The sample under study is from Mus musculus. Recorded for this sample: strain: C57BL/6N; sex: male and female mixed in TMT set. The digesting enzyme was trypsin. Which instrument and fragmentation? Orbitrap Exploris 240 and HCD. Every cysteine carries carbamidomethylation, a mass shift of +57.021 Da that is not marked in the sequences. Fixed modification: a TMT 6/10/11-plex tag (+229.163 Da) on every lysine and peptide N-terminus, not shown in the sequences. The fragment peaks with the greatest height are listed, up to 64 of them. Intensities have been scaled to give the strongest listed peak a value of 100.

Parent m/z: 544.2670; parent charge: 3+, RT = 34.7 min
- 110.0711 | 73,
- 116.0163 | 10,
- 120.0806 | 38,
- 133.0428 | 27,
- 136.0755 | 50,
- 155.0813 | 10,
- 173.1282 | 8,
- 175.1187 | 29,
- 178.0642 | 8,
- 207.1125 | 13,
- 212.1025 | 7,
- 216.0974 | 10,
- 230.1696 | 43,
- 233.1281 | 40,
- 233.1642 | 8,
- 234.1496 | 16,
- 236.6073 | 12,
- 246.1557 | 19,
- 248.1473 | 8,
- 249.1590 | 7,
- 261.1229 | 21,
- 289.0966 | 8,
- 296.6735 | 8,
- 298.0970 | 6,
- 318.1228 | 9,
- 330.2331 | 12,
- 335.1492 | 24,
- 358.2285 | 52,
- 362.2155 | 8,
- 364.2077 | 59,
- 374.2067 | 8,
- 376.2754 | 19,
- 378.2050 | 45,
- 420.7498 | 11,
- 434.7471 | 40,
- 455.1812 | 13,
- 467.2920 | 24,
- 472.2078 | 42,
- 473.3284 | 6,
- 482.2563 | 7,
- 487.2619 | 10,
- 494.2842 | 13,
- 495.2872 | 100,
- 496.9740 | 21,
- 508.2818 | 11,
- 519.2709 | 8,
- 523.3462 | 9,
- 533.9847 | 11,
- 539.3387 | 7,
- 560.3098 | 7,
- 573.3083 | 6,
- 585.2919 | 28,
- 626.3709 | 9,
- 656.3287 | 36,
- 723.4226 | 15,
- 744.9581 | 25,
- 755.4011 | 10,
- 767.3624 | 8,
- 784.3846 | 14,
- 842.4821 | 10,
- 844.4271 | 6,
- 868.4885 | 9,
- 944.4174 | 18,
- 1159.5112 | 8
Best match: EVDAAEMHAICR (high, 99%)
Monoisotopic mass: 1629.7806 Da
Share of listed intensity explained: 21%
Backbone bonds with an ion: 6 of 11
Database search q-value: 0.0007
Organism: Mus musculus
Precursor neutral mass: 1629.779 Da
Residues whose order the peaks leave open: E1-D3, A4-E6, A9-I10
Marked peaks:
| m/z | ion |
|---|---|
| 175.1187 | y1 |
| 335.1492 | y2 |
| 519.2709 | y4 |
| 656.3287 | y5 |
| 573.3083 | b3 |
| 844.4271 | b6 |
| 318.1228 | y2-NH3 |
| 110.0711 | imm H |
| 133.0428 | imm C(cam) |
| 230.1696 | intact tag |
Another precursor seems to contribute: QHPYLFSQCQAIHCR/4 at m/z 544.27, with y3 472.2078, b2 495.2872, y4 585.2919, b4 755.4011, y6 784.3846, b5 868.4885, y7 944.4174, y9 1159.5112